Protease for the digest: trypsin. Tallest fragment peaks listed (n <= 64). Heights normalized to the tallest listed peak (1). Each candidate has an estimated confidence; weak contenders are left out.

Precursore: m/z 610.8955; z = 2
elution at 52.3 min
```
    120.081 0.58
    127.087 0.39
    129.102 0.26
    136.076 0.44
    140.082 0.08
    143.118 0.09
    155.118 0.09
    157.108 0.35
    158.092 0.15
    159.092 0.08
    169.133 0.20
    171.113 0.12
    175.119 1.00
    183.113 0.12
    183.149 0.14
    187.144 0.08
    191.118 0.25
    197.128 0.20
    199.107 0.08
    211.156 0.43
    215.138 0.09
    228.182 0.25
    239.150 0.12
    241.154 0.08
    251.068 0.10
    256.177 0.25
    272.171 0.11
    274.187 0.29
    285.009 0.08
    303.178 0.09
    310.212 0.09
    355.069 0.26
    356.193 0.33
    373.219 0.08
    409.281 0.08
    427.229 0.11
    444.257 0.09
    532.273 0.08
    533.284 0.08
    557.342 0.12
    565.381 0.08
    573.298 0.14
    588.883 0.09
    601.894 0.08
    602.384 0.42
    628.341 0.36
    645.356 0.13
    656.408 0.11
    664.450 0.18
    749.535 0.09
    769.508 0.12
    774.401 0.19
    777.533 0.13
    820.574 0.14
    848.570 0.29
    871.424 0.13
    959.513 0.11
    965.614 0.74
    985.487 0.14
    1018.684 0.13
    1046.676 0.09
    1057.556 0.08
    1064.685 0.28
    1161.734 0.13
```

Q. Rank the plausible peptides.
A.
* RVPVLVIAPTR [secure]

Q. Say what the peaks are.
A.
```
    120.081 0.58 [?]
    127.087 0.39 [?]
    129.102 0.26 [?]
    136.076 0.44 [?]
    140.082 0.08 [?]
    143.118 0.09 [?]
    155.118 0.09 [?]
    157.108 0.35 [y1-H2O]
    158.092 0.15 [y1-NH3]
    159.092 0.08 [?]
    169.133 0.20 [internal VP-CO]
    171.113 0.12 [internal PT-CO]
    175.119 1.00 [y1]
    183.113 0.12 [?]
    183.149 0.14 [?]
    187.144 0.08 [?]
    191.118 0.25 [?]
    197.128 0.20 [internal VP]
    199.107 0.08 [internal PT]
    211.156 0.43 [?]
    215.138 0.09 [?]
    228.182 0.25 [a2]
    239.150 0.12 [b2-NH3]
    241.154 0.08 [?]
    251.068 0.10 [?]
    256.177 0.25 [b2]
    272.171 0.11 [?]
    274.187 0.29 [b5-H2O++]
    285.009 0.08 [?]
    303.178 0.09 [?]
    310.212 0.09 [internal PVL]
    355.069 0.26 [?]
    356.193 0.33 [y3-NH3]
    373.219 0.08 [y3]
    409.281 0.08 [internal VPVL]
    427.229 0.11 [y4-NH3]
    444.257 0.09 [y4]
    532.273 0.08 [?]
    533.284 0.08 [?]
    557.342 0.12 [y5]
    565.381 0.08 [b5]
    573.298 0.14 [?]
    588.883 0.09 [?]
    601.894 0.08 [precursor-H2O++]
    602.384 0.42 [precursor-NH3++]
    628.341 0.36 [?]
    645.356 0.13 [?]
    656.408 0.11 [y6]
    664.450 0.18 [b6]
    749.535 0.09 [a7]
    769.508 0.12 [?]
    774.401 0.19 [?]
    777.533 0.13 [b7]
    820.574 0.14 [a8]
    848.570 0.29 [b8]
    871.424 0.13 [?]
    959.513 0.11 [?]
    965.614 0.74 [y9]
    985.487 0.14 [?]
    1018.684 0.13 [a10]
    1046.676 0.09 [b10]
    1057.556 0.08 [?]
    1064.685 0.28 [y10]
    1161.734 0.13 [?]
```